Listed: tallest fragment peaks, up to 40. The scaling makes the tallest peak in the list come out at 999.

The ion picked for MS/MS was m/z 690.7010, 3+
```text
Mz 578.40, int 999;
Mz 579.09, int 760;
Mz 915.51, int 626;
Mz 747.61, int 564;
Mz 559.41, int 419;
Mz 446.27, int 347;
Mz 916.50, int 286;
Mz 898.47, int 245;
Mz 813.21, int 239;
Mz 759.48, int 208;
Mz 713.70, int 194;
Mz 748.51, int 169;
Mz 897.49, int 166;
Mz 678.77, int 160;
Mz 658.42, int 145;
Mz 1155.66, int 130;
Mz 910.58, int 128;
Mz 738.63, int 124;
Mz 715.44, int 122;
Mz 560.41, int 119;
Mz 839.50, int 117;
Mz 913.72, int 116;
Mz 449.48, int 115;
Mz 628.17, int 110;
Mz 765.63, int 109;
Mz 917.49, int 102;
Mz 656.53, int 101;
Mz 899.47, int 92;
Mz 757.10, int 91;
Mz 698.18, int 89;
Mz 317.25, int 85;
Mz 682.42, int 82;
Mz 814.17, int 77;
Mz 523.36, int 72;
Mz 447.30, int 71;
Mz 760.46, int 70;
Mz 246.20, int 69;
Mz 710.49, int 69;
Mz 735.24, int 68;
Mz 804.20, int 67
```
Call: INNMEITVPEGITVLEAAR
Certainty: confident
PTMs: none | Mass error: -0.7 ppm | Matched intensity: 70% | Bonds covered: 10 of 18 | Observed mass: 2069.081 Da
Annotated peaks: 246.20 y2; 317.25 y3; 446.27 y4; 447.30 y4+i; 559.41 y5; 560.41 y5+i; 578.40 y11^2; 628.17 y12^2; 656.53 b12^2; 658.42 y6; 678.77 y13^2; 715.44 b6; 735.24 y14^2; 747.61 b14-H2O^2; 759.48 y7; 760.46 y7+i; 804.20 b15-H2O^2; 813.21 b15^2; 897.49 b8-H2O; 898.47 b8-NH3; 899.47 b8-NH3+i; 915.51 b8; 916.50 b8+i; 1155.66 y11

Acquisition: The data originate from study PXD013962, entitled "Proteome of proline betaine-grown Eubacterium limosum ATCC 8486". Sample source (organism): Eubacterium limosum. Conditions of this sample: strain: ATCC 8486; material: cells; medium: defined medium with 50 mM proline betaine; treatment: growth substrate proline betaine. Peptides were produced with trypsin as the protease. The mass spectrometer used for acquisition was Orbitrap Fusion. Low-resolution MS/MS; allow 0.5 m/z on fragment masses.